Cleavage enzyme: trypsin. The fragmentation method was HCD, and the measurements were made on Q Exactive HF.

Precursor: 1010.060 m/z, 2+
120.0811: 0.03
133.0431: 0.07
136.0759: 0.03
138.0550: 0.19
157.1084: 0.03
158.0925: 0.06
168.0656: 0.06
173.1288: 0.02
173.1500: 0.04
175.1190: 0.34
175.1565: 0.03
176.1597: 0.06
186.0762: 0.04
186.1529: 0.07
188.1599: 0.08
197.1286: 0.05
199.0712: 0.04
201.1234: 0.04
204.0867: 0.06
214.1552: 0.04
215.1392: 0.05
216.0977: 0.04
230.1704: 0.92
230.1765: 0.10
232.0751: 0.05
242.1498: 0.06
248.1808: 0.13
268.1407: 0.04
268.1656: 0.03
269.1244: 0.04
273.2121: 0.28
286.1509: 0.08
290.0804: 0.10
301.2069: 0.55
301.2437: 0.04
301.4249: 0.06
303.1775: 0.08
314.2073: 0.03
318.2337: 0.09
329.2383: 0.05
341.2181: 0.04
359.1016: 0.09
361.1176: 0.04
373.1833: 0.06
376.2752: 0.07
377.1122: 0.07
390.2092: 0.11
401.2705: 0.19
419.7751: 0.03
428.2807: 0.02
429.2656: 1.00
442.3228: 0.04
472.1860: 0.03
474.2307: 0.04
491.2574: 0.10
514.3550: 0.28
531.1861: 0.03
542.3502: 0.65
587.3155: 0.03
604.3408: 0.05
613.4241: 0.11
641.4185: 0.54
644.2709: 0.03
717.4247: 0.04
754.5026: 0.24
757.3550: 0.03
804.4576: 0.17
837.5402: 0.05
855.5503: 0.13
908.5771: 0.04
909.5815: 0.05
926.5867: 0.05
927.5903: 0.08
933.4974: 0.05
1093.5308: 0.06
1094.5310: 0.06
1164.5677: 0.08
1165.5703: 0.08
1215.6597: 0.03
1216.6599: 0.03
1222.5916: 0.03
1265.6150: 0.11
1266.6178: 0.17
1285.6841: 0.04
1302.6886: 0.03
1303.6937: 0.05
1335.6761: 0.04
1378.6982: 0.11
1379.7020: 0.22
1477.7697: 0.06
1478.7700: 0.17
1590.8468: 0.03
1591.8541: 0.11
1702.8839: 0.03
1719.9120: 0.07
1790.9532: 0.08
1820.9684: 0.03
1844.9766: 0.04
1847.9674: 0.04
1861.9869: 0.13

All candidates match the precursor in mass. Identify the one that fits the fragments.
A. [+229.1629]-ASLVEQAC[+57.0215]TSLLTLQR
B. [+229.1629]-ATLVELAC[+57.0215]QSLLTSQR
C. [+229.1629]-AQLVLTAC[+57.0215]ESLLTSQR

The answer is C, [+229.1629]-AQLVLTAC[+57.0215]ESLLTSQR. The b and y ion matches total 4 for A, 11 for B and 23 for C.

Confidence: confident, 99%
Peaks accounted for: 133.0431 = imm(C(cam)), 157.1084 = y1-H2O, 158.0925 = y1-NH3, 173.1288 = SL-CO internal, 175.1190 = y1, 197.1286 = LT-H2O internal, 201.1234 = SL internal, 214.1552 = QL-CO internal, 215.1392 = LT internal, 216.0977 = SQ internal, 230.1704 = intact tag, 232.0751 = AC[+57.0215] internal, 242.1498 = QL internal, 273.2121 = a1, 286.1509 = y2-NH3, 290.0804 = C[+57.0215]E internal, 301.2069 = b1, 303.1775 = y2, 314.2073 = VLT internal, 341.2181 = QLV internal, 359.1016 = C[+57.0215]ES-H2O internal, 361.1176 = AC[+57.0215]E internal, 373.1833 = y3-NH3, 377.1122 = C[+57.0215]ES internal, 390.2092 = y3, 401.2705 = a2, 429.2656 = b2, 474.2307 = y4-NH3, 491.2574 = y4, 514.3550 = a3, 542.3502 = b3, 587.3155 = y5-NH3, 604.3408 = y5, 613.4241 = a4, 641.4185 = b4, 717.4247 = y6, 754.5026 = b5, 804.4576 = y7, 837.5402 = b6-H2O, 855.5503 = b6, 908.5771 = b7-H2O, 926.5867 = b7, 933.4974 = y8, 1093.5308 = y9, 1094.5310 = y9 isotope, 1164.5677 = y10, 1165.5703 = y10 isotope, 1215.6597 = b9, 1216.6599 = b9 isotope, 1265.6150 = y11, 1302.6886 = b10, 1378.6982 = y12, 1477.7697 = y13, 1590.8468 = y14